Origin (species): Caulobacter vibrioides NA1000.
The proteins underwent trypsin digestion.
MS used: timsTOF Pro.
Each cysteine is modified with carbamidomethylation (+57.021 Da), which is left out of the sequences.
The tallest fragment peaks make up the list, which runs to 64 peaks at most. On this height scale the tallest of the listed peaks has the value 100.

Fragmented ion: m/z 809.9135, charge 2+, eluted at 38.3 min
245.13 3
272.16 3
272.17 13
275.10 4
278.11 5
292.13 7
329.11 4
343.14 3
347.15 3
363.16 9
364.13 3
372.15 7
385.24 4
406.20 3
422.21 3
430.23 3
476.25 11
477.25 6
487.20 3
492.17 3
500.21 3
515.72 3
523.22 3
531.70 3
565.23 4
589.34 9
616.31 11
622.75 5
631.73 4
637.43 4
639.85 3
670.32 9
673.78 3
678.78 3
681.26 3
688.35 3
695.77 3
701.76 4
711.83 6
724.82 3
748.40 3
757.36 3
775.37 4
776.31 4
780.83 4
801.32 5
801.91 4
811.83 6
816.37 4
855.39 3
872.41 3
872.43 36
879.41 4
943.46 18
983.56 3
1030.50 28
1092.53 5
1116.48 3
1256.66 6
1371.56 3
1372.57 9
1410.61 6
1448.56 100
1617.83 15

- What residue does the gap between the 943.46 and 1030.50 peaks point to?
  The gap equals 87.04 and corresponds to serine (S), which has a residue mass of 87.03.

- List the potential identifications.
  YQALISAPGVTMDPR, 0.99

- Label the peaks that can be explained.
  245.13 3 n/a
272.16 3 int(ISA)
272.17 13 y2+
275.10 4 b2-NH3+
278.11 5 n/a
292.13 7 b2+
329.11 4 n/a
343.14 3 n/a
347.15 3 n/a
363.16 9 b3+
364.13 3 n/a
372.15 7 n/a
385.24 4 int(ALIS)
406.20 3 n/a
422.21 3 n/a
430.23 3 n/a
476.25 11 b4+
477.25 6 n/a
487.20 3 n/a
492.17 3 n/a
500.21 3 n/a
515.72 3 n/a
523.22 3 n/a
531.70 3 n/a
565.23 4 n/a
589.34 9 b5+
616.31 11 n/a
622.75 5 n/a
631.73 4 n/a
637.43 4 n/a
639.85 3 n/a
670.32 9 n/a
673.78 3 n/a
678.78 3 n/a
681.26 3 n/a
688.35 3 n/a
695.77 3 n/a
701.76 4 n/a
711.83 6 n/a
724.82 3 n/a
748.40 3 n/a
757.36 3 y7-H2O+
775.37 4 y7+
776.31 4 n/a
780.83 4 n/a
801.32 5 n/a
801.91 4 n/a
811.83 6 n/a
816.37 4 n/a
855.39 3 y8-NH3+
872.41 3 n/a
872.43 36 y8+
879.41 4 n/a
943.46 18 y9+
983.56 3 n/a
1030.50 28 y10+
1092.53 5 n/a
1116.48 3 n/a
1256.66 6 y12+
1371.56 3 n/a
1372.57 9 n/a
1410.61 6 n/a
1448.56 100 n/a
1617.83 15 n/a

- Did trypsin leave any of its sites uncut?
  Missed cleavages: none.

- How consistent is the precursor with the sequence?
  The expected m/z is 809.9165, making the error -3.7 ppm.

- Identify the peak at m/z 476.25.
  The signal at m/z 476.25 corresponds to b4+, namely the first 4 residues (YQAL), charge 1+.